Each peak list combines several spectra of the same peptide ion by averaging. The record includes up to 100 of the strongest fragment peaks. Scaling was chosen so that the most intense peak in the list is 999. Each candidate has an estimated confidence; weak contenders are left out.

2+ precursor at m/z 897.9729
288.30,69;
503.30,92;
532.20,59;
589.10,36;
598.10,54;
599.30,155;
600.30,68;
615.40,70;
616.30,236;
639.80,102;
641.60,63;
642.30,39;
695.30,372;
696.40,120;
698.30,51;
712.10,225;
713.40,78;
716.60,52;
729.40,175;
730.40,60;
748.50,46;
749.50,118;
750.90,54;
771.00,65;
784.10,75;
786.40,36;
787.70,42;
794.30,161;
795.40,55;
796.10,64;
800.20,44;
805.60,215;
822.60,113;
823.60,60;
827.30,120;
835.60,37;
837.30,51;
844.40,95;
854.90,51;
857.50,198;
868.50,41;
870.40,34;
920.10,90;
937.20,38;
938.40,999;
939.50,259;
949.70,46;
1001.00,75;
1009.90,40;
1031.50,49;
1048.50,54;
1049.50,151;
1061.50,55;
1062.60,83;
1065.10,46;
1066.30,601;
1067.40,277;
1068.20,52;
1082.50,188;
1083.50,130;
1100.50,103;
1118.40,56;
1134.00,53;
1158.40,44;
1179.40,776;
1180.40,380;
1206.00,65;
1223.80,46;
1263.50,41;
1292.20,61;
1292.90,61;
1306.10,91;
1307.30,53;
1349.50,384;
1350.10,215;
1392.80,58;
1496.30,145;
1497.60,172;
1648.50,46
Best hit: NALFGIIQGSVYEDLR [very high]
Chemical formula: C81H127N21O25; Monoisotopic mass: 1793.9312 Da; Share of listed intensity explained: 63%; Bonds covered: 11 of 15; Protein match: Queuine tRNA-ribosyltransferase (tgt, P0A847); Organism: Escherichia coli
Explained peaks: 938.40 (y8), 1179.40 (y10), 1066.30 (y9), 1349.50 (y12), 1180.40 (y10 iso1), 695.30 (y5), 1067.40 (y9 iso1), 939.50 (y8 iso1), 616.30 (b6), 805.60 (y14^2), 857.50 (b8), 1082.50 (b11-H2O), 729.40 (b7), 794.30 (y6), 599.30 (b6-NH3), 1049.50 (y9-NH3), 696.40 (y5 iso1), 1100.50 (b11), 503.30 (b5), 288.30 (y2), 600.30 (b6-NH3 iso1), 730.40 (b7 iso1), 532.20 (y4), 1392.80 (b13), 795.40 (y6 iso1), 1048.50 (y9-H2O), 1263.50 (b12)

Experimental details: Source species: Escherichia coli. Ions fragmented via CID. Fragment masses are of low resolution, good to about 0.5 m/z.